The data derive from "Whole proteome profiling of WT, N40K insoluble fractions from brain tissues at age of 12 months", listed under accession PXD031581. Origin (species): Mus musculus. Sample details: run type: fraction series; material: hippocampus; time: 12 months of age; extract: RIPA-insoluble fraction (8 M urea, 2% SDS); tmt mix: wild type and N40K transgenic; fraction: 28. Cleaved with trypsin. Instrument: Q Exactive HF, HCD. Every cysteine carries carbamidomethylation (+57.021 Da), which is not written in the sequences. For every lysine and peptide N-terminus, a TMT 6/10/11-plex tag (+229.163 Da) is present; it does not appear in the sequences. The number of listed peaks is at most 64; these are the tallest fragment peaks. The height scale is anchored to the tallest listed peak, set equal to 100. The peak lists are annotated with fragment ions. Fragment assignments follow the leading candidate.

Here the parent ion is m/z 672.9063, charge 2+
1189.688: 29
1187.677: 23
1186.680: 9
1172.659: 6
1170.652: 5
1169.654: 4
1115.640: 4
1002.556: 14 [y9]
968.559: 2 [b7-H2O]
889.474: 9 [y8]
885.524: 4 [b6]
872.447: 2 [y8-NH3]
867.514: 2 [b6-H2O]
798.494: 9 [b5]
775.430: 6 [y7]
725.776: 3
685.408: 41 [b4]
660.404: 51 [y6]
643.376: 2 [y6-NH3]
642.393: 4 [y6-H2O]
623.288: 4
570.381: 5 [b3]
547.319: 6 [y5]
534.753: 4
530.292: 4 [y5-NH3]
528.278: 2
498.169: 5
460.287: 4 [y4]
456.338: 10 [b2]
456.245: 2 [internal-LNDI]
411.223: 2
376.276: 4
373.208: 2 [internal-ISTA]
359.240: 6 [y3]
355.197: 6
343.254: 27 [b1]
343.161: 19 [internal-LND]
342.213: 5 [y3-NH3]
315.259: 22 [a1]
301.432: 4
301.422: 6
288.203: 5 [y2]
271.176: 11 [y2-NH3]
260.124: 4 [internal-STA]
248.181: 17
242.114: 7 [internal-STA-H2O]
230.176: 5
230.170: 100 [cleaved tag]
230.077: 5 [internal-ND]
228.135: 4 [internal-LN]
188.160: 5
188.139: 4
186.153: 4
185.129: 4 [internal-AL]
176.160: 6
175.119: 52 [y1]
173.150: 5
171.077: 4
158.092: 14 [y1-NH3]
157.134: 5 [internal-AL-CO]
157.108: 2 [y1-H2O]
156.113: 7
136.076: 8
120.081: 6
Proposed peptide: LLNDISTALR
Certainty: 99%
Molecular formula: C56[13C]4H106N15[15N]O18
Calculated mass: 1343.7976 Da
Explained intensity: 71%
Neutral mass: 1343.798 Da
Order not shown by the fragments: none